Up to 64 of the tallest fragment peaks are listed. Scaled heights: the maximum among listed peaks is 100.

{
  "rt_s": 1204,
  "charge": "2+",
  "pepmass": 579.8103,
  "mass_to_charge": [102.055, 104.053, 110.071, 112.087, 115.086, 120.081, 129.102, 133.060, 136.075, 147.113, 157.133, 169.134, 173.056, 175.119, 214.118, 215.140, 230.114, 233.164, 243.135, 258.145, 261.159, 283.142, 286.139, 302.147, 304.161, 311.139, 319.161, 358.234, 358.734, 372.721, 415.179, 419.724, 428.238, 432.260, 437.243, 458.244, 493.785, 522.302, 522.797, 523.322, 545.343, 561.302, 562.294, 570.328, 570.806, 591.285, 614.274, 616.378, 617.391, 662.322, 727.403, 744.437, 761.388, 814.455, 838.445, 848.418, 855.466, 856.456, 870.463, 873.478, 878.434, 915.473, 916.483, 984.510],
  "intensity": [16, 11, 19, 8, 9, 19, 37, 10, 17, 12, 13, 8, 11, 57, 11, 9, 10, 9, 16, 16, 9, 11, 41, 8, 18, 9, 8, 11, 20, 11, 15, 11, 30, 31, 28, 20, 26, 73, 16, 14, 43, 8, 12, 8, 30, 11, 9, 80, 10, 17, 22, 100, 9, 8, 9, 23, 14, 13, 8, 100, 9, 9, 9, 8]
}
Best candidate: DGLEQALKER (99%)
Modifications: none
Explained intensity: 64%
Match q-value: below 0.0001
From protein: Glycosyl transferase family 2 (Amuc_0499, B2UNW7)
Protein positions: 54-63
Protein's organism: Akkermansia muciniphila
Measured neutral mass: 1157.606 Da
Stretches of unproven order: none
Fragment ions:
102.055  E immonium
112.087  R-17 immonium
173.056  b2
175.119  y1
215.140  int(LE-28)
243.135  int(LE)
258.145  a3
286.139  b3
304.161  y2
372.721  y6^2
415.179  b4
419.724  b8-17^2
428.238  b8^2
432.260  y3
437.243  y7^2
493.785  y8^2
522.302  y9^2
545.343  y4
570.806  p-18^2
614.274  b6
616.378  y5
727.403  y6-17
744.437  y6
855.466  b8
856.456  y7-17
873.478  y7
984.510  b9

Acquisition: Sample species: Akkermansia muciniphila ATCC BAA-835. Sample conditions: strain: MucT (ATCC BAA-835); material: cells; medium: basal medium; treatment: vehicle control; time: 21 h. The protease used was trypsin. Spectra were acquired by HCD fragmentation; the instrument was Orbitrap Exploris 480.